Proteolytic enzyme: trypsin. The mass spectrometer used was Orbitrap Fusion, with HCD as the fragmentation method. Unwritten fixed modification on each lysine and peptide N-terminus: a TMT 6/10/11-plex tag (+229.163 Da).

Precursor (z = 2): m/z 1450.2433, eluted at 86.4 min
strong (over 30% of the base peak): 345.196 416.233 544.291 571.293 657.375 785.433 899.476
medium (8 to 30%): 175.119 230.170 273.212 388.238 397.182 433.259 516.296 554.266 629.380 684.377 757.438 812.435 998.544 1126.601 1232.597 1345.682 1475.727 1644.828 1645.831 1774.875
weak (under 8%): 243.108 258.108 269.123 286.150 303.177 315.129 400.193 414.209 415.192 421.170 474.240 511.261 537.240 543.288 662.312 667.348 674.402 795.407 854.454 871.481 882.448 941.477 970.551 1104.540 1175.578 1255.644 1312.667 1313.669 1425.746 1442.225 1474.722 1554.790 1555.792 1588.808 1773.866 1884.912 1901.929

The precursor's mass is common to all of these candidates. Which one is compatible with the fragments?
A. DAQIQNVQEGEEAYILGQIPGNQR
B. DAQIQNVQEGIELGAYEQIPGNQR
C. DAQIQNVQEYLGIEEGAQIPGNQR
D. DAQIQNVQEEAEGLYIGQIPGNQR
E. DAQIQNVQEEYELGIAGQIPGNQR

(B)

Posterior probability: 99%
Labelled peaks:
y1 175.119
intact tag 230.170
int. QN 243.108
int. QE 258.108
int. PGN 269.123
y2-NH3 286.150
y2 303.177
int. QEG 315.129
b1 345.196
a2 388.238
int. PGNQ 397.182
y3-NH3 400.193
b2 416.233
int. YEQ 421.170
y4 474.240
a3 516.296
b3 544.291
y5-NH3 554.266
y5 571.293
a4 629.380
b4 657.375
y6-NH3 667.348
y6 684.377
a5 757.438
b5 785.433
y7-NH3 795.407
y7 812.435
a6 871.481
b6-NH3 882.448
b6 899.476
y8 941.477
a7 970.551
b7 998.544
y9 1104.540
b8 1126.601
y10 1175.578
y11 1232.597
b9 1255.644
b10 1312.667
b10 13C 1313.669
y12 1345.682
b11 1425.746
y13 1474.722
y13 13C 1475.727
b12 1554.790
b12 13C 1555.792
y15 1644.828
y15 13C 1645.831
y16 1773.866
y16 13C 1774.875
y17-NH3 1884.912
y17 1901.929